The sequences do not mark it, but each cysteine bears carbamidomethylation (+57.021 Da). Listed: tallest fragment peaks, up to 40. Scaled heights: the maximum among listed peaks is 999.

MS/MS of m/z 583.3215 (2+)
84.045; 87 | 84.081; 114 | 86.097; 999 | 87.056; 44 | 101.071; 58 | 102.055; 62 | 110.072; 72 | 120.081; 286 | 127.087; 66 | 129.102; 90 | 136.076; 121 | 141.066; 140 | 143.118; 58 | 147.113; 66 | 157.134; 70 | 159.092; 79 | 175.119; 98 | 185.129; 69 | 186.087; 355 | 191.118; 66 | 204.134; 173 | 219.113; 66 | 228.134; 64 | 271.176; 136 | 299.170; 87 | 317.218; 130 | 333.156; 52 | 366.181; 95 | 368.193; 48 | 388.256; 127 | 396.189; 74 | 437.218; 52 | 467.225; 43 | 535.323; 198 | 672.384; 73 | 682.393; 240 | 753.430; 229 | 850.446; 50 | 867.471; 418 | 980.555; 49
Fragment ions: y(1) 147.113, y(2) 204.134, y(3) 317.218, y(4) 388.256, y(5) 535.323, y(6) 682.393, y(7) 753.430, y(8) 867.471, y(9) 980.555, b(3) 186.087, b(4) 299.170, y(1)-H2O 129.102, y(8)-NH3 850.446, b(5)-NH3 396.189, b(6)-NH3 467.225, a(2) 87.056, a(4) 271.176, int. AL-CO 157.134, int. AL 185.129, int. AF-CO 191.118, int. AF 219.113, int. LN 228.134, int. NAF 333.156, int. AFF 366.181, int. AFFA 437.218, Imm-K-NH3 84.081, Imm-L/I 86.097, Imm-F 120.081
Potential peptides:
1. GGALNAFFALGK [0.99]
Formula: C55H84N14O14
Calculated mass: 1164.6291 Da
Precursor mass error: -0.6 ppm
Matched intensity: 82%
Backbone bonds with an ion: 9 of 11
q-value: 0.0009
Observed mass: 1164.628 Da

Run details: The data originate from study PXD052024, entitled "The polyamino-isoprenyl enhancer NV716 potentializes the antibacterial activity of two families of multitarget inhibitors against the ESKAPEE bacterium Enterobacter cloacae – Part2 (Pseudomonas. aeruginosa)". Sample origin: Pseudomonas aeruginosa BWHPSA046. The sample: strain: PAO1; material: total cell lysate; extract: streptavidin enrichment of desthiobiotin-clicked proteins. Enzymatic digestion was performed using trypsin. Which instrument? Q Exactive Plus. Multiply charged fragments may be listed at their singly charged m/z, since the data were charge-deconvoluted.